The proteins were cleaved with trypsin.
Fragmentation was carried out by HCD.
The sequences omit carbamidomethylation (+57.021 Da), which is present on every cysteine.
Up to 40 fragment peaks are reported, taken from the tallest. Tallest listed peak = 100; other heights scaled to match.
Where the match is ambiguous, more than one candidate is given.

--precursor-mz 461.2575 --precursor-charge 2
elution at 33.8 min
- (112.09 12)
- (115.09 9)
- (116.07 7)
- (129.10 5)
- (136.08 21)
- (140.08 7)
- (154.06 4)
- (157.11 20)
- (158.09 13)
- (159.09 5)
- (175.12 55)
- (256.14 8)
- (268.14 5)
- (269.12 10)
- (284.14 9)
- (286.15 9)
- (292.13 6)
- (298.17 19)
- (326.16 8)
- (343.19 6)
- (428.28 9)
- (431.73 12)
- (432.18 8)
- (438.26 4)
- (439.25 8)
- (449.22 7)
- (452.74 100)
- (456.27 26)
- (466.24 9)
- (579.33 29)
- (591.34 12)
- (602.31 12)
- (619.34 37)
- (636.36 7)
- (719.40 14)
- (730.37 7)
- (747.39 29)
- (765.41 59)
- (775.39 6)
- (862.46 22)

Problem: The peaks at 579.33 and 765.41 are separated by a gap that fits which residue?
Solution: The observed gap, 186.08, agrees with the residue mass of tryptophan (W), 186.08.

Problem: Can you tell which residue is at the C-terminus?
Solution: Arginine, i.e. R.

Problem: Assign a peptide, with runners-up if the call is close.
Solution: RWLYQR (99%)

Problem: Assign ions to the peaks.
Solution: 112.09 (immonium R-NH3), 136.08 (immonium Y), 157.11 (y1-H2O), 158.09 (y1-NH3), 159.09 (immonium W), 175.12 (y1), 286.15 (y2-NH3), 292.13 (int. YQ), 326.16 (b2-NH3), 343.19 (b2), 428.28 (a3), 438.26 (b3-H2O), 439.25 (b3-NH3), 449.22 (y3-NH3), 452.74 (parent-NH3 2+), 456.27 (b3), 466.24 (y3), 579.33 (y4), 591.34 (a4), 602.31 (b4-NH3), 619.34 (b4), 719.40 (a5), 730.37 (b5-NH3), 747.39 (b5), 765.41 (y5)

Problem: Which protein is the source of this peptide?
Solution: Uroporphyrinogen decarboxylase (UROD, P06132), residues 179 to 184.

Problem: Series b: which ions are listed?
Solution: b2, b3, b4 and b5.

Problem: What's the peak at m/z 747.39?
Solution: The identity of the m/z 747.39 peak is b5: the first 5 residues (RWLYQ), charge 1+.

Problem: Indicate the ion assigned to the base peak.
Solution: Ion parent-NH3 2+ is the peak at m/z 452.74: the whole peptide after loss of ammonia.